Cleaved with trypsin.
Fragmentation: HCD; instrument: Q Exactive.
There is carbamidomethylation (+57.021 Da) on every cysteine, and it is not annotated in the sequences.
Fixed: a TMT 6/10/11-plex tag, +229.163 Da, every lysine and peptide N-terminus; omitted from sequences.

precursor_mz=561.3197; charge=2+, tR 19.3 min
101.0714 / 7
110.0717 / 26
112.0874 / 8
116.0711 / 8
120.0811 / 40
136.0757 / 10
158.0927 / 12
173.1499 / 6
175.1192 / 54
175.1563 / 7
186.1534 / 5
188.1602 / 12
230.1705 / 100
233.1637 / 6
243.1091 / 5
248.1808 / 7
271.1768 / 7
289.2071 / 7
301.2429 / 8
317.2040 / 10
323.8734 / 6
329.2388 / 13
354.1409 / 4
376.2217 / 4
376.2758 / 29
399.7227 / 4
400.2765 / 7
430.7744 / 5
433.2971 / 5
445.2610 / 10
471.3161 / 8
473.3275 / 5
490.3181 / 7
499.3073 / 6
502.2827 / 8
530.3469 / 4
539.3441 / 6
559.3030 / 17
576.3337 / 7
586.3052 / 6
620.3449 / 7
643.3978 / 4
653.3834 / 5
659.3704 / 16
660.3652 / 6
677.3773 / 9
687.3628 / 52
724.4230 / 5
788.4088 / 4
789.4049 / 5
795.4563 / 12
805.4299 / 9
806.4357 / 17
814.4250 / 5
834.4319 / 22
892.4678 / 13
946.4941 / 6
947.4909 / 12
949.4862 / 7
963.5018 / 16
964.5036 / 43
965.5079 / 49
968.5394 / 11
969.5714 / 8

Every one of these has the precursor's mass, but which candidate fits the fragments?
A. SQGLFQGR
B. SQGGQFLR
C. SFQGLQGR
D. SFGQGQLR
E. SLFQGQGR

Candidate B, SQGGQFLR.

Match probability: 0.99
Peak assignments: {"y_1": 175.1192, "y_6": 677.3773, "y_7": 805.4299, "b_1": 317.2040, "b_2": 445.2610, "b_3": 502.2827, "b_4": 559.3030, "b_5": 687.3628, "b_6": 834.4319, "y_1-NH3": 158.0927, "y_2-NH3": 271.1768, "y_7-NH3": 788.4088, "a_1": 289.2071, "a_5": 659.3704, "a_6": 806.4357, "int QGG": 243.1091, "imm Q": 101.0714, "imm R-NH3": 112.0874, "imm F": 120.0811, "intact tag": 230.1705}